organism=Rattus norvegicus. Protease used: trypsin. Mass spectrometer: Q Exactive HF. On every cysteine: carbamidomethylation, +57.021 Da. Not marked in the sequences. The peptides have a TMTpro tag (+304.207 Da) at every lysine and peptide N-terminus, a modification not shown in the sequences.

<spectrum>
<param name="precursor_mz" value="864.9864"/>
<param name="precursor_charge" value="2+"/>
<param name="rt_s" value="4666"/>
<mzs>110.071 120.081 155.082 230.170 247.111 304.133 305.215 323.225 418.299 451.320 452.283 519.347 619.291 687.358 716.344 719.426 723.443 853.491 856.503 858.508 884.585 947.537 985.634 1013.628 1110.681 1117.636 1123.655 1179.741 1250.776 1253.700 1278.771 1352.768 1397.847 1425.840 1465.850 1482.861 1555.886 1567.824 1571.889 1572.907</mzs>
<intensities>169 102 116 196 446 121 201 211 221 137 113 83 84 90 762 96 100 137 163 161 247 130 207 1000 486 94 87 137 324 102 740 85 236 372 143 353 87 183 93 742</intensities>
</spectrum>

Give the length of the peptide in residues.
Residues: 10.

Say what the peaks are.
247.111 (y2 +PM) | 304.133 (y3 +G) | 619.291 (y6 +PAF) | 716.344 (y7 +P) | 452.283 (b1 +F) | 884.585 (b2 +K) | 1013.628 (b3 +E) | 1110.681 (b4 +P) | 1278.771 (b6 +PA) | 1425.840 (b7 +F) | 1482.861 (b8 +G) | 985.634 (a3) | 1250.776 (a6) | 1397.847 (a7) | 155.082 (internal GP) | 120.081 (imm F) | 305.215 (cleaved tag)

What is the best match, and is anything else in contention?
FKEPPAFGPM
Match probability: 0.99